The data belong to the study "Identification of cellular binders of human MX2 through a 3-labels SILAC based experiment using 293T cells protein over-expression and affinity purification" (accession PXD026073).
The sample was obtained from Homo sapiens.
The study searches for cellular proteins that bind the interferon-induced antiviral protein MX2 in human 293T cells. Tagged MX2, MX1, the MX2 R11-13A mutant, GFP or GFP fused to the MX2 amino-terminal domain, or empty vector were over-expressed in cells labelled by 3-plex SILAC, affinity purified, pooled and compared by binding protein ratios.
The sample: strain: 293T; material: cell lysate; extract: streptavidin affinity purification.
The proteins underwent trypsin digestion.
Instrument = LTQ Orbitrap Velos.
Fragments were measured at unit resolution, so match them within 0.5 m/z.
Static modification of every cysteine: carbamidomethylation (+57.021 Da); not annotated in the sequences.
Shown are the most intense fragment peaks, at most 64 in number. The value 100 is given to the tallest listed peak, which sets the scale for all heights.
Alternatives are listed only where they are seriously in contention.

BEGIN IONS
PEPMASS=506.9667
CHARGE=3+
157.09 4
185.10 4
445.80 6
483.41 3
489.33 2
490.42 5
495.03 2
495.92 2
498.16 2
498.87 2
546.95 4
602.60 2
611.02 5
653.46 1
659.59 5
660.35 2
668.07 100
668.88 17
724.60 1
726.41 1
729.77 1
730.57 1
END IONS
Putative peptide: AINQIAAALFTIHK[Label:13C(6)15N(2)], 85% or other, 15%
Modifications: a heavy SILAC label on K14 | Formula: C64[13C]6H115N17[15N]2O18 | Calculated mass: 1517.8809 Da | Backbone bonds with an ion: 5 of 13 | Protein match: Nck-associated protein 1 (NCKAP1, Q9Y2A7) | Residues: 1035-1048 | Species: Homo sapiens | Observed mass: 1517.878 Da
Identified fragments: a2 (157.09) | b2 (185.10) | y13^3 (483.41) | y9^2 (490.42) | y10^2 (546.95) | y11^2 (611.02) | y12^2 (668.07)